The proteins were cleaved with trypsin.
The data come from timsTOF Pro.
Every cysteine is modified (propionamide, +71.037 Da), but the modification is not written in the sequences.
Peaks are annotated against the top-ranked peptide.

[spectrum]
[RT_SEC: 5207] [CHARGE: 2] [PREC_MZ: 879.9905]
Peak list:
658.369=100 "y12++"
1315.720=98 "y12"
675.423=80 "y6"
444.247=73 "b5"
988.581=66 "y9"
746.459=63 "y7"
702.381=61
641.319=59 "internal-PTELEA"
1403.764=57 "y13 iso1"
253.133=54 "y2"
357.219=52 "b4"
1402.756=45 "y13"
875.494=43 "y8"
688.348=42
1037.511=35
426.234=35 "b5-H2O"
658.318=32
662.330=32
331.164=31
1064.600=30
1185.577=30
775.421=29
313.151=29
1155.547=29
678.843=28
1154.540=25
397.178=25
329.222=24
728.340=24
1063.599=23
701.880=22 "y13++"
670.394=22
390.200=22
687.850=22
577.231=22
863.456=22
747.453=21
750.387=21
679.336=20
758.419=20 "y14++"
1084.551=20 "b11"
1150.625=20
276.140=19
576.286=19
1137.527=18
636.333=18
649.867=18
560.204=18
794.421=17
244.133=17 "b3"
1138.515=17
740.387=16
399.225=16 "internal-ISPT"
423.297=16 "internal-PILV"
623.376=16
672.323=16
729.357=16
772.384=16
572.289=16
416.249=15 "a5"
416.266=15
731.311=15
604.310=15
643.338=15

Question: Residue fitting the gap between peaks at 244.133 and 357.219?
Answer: Difference 113.086, in line with leucine or isoleucine (L/I) (residue mass 113.084).

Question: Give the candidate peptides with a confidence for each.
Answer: {"GSVISPTELEAPILVPH": 0.99}

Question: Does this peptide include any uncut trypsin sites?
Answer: None were missed.

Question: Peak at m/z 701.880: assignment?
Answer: That's y13++ at m/z 701.880, in other words the last 13 residues (SPTELEAPILVPH), charge 2+.